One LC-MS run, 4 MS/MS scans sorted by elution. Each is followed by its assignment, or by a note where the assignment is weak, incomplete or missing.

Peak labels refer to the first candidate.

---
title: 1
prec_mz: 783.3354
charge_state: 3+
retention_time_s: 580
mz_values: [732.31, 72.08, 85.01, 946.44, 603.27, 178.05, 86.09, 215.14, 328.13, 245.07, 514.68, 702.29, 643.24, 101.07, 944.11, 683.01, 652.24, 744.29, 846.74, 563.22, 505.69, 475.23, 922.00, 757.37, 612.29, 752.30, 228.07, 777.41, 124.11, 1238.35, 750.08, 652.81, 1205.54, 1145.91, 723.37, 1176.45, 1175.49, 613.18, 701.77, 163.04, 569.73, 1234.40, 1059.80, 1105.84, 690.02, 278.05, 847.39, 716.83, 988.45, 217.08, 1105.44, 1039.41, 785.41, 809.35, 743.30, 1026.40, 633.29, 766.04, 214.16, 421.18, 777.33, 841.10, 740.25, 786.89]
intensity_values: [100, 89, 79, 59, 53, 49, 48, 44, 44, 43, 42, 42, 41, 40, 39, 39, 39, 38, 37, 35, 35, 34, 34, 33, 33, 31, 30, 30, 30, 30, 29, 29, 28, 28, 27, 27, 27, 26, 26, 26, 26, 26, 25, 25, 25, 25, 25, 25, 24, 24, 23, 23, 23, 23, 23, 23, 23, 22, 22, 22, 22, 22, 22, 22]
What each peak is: y5 (603.27); y6 +E (732.31); y8 +TI (946.44); b2 +ED (245.07); b11²⁺ (652.24); b12²⁺ +V (701.77); b13²⁺ +T (752.30); b9-H2O²⁺ (514.68); b11-H2O²⁺ (643.24); b13-H2O²⁺ (743.30); prec-H2O³⁺ (777.33); Imm-V (72.08); Imm-L/I (86.09)
Top hit: EDEN[Deamidated]GKQDEEQVTIEEDSPR
Confidence in the match: about even, 55%
Other possibilities: EDENGKQDEEQ[Deamidated]VTIEEDSPR (less likely, 10%); EDENGKQ[Deamidated]DEEQVTIEEDSPR (less likely, 5%)
Too few site-determining ions to place the modification firmly.

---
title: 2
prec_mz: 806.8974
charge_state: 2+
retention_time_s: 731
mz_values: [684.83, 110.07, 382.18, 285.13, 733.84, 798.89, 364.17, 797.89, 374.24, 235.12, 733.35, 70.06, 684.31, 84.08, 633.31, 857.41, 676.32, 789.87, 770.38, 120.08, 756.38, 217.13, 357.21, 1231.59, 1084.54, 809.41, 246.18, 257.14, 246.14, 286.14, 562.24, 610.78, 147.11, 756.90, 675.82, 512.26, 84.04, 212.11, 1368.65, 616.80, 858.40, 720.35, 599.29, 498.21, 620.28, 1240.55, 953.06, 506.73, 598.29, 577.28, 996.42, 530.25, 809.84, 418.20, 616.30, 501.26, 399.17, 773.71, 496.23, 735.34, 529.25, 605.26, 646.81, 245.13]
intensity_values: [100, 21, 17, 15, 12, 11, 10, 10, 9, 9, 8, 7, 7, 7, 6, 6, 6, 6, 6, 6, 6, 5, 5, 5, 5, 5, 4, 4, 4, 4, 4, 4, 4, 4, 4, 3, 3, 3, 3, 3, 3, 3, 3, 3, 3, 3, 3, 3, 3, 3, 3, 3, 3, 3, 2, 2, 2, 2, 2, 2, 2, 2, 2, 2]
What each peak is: y1 +K (147.11); y2 +V (246.18); y3 +Q (374.24); y6 +GSD (633.31); y7 +H (770.38); y8 +S (857.41); y10 +NL (1084.54); y11 +F (1231.59); y11²⁺ (616.30); y12 +H (1368.65); y12²⁺ (684.83); y13²⁺ +P (733.35); b2 +FP (245.13); b3 +H (382.18); b4 +F (529.25); b6 +NL (756.38); b11²⁺ (620.28); b12²⁺ +Q (684.31); b13²⁺ +V (733.84); y3-NH3 (357.21); y12-H2O²⁺ (675.82); y12-NH3²⁺ (676.32); b3-H2O (364.17); a4 (501.26); prec-H2O²⁺ (797.89); int. PH (235.12); int. HF-CO (257.14); int. HF (285.13); int. HFN (399.17); int. PHFN (496.23); int. HFNL (512.26); Imm-P (70.06); Imm-Q-NH3 (84.04); Imm-H (110.07); Imm-F (120.08); y11²⁺ iso1 (616.80)
Top hit: FPHFNLSHGSDQVK
Confidence in the match: almost certain, 99%
Bond coverage: 10 of 13
Residues the ladder does not order: N5-L6, G9-D11

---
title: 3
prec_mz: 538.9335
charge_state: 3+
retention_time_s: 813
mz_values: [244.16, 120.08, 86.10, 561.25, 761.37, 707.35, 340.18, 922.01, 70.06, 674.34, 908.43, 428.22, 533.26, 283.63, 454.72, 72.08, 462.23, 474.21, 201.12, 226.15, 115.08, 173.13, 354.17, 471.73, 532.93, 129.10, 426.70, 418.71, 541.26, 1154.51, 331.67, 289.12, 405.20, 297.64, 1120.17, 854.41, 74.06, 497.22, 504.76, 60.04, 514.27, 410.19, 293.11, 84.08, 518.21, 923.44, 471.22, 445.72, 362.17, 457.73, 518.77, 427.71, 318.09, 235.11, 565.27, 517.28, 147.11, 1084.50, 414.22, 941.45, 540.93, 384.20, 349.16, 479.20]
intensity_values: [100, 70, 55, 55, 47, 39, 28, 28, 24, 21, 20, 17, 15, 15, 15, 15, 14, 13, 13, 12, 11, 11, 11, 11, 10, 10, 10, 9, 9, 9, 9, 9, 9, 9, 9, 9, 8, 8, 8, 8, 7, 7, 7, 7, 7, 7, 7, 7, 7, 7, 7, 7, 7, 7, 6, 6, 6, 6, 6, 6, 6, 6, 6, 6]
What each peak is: y1 +K (147.11); y2 +P (244.16); y4 +DD (474.21); y5 +S (561.25); y6 +L (674.34); y7 +S (761.37); y8 +F (908.43); y8²⁺ (454.72); b5 (497.22); b6²⁺ +P (297.64); b7 +L (707.35); b7²⁺ (354.17); b8 +F (854.41); b8²⁺ (427.71); b9 +S (941.45); b9²⁺ (471.22); y1-H2O (129.10); y2-H2O (226.15); y8-H2O²⁺ (445.72); b5-H2O (479.20); b6-NH3²⁺ (289.12); b8-H2O²⁺ (418.71); b9-H2O (923.44); b9-H2O²⁺ (462.23); b10-H2O²⁺ (518.77); prec-H2O³⁺ (532.93); prec-NH3³⁺ (533.26); int. SL-CO (173.13); int. SL (201.12); int. FS (235.11); int. SDD (318.09); Imm-S (60.04); Imm-P (70.06); Imm-L/I (86.10); Imm-F (120.08)
Top hit: TGHNSPLFSLSDDPK
Confidence in the match: almost certain, 99%
Bond coverage: 9 of 14
Residues the ladder does not order: T1-S5

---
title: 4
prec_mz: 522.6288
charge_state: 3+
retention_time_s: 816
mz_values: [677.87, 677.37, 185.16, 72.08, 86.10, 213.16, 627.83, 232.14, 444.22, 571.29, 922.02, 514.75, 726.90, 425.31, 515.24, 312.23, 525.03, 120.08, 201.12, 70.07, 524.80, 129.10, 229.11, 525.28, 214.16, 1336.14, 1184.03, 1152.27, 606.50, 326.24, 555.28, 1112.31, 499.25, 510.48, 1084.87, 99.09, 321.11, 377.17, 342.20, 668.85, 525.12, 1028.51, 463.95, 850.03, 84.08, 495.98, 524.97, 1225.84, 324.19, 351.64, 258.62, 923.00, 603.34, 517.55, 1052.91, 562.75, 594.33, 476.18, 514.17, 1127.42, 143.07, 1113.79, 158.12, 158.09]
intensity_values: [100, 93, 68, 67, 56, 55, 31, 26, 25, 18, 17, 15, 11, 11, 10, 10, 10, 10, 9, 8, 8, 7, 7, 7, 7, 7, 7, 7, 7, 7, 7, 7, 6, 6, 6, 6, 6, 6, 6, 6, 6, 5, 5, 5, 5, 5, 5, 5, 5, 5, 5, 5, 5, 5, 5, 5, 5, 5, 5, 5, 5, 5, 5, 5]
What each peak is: y2 +GR (232.14); y4 +PD (444.22); y9²⁺ (514.75); y10²⁺ +L (571.29); y11²⁺ +L (627.83); y12²⁺ +V (677.37); y13²⁺ +V (726.90); b2 +LV (213.16); b3 +V (312.23); b4 +L (425.31); y1-NH3 (158.09); y12-NH3²⁺ (668.85); a2 (185.16); Imm-P (70.07); Imm-V (72.08); Imm-L/I (86.10); y12²⁺ iso1 (677.87)
Top hit: LVVLLQANRDPDGR
Confidence in the match: almost certain, 99%
Bond coverage: 7 of 13
Residues the ladder does not order: Q6-D10, P11-D12, G13-R14

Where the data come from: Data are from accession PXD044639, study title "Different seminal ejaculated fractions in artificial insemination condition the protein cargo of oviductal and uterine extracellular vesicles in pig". The sample comes from Sus scrofa domesticus. Recorded for this sample: strain: Large White x Landrace crossbred sows; time: day 6 after onset of estrus or insemination; method: Agilent 6550 Q-TOF, reversed-phase C18, positive ESI, auto MS/MS. Digestion protease: trypsin. Spectra were acquired by CID fragmentation.